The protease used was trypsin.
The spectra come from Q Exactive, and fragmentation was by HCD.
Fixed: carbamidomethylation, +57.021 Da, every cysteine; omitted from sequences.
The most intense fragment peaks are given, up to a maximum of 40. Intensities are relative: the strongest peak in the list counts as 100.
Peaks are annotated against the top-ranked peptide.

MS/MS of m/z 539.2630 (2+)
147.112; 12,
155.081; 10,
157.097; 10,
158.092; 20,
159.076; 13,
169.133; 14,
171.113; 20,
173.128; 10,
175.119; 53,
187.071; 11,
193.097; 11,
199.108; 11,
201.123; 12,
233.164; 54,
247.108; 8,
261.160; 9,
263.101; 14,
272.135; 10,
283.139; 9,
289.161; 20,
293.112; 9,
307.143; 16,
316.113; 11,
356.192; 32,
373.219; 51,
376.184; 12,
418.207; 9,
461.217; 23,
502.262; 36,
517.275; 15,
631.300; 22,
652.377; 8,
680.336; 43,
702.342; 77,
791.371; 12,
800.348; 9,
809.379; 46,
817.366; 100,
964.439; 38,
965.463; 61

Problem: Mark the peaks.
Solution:
817.366: y7
702.342: y6
233.164: a2
175.119: y1
373.219: y3
964.439: y8
502.262: y4
356.192: y3-NH3
631.300: y5
158.092: y1-NH3
171.113: int(PT-CO)
263.101: int(FD)
159.076: int(DA-CO)
376.184: b3
316.113: int(DAE)
199.108: int(PT)
187.071: int(DA)
261.160: b2
800.348: y7-NH3

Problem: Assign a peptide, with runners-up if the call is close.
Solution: LFDAEEPTR, very high, 99%

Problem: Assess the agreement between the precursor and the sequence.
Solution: Against the calculated m/z of 539.2642, the error is -2.2 ppm.

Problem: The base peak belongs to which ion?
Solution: m/z 817.366, ion y7, the last 7 residues (DAEEPTR), charge 1+.

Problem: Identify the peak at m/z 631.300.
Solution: You are looking at y5 at m/z 631.300, which corresponds to the last 5 residues (EEPTR), charge 1+.

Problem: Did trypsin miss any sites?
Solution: None were missed.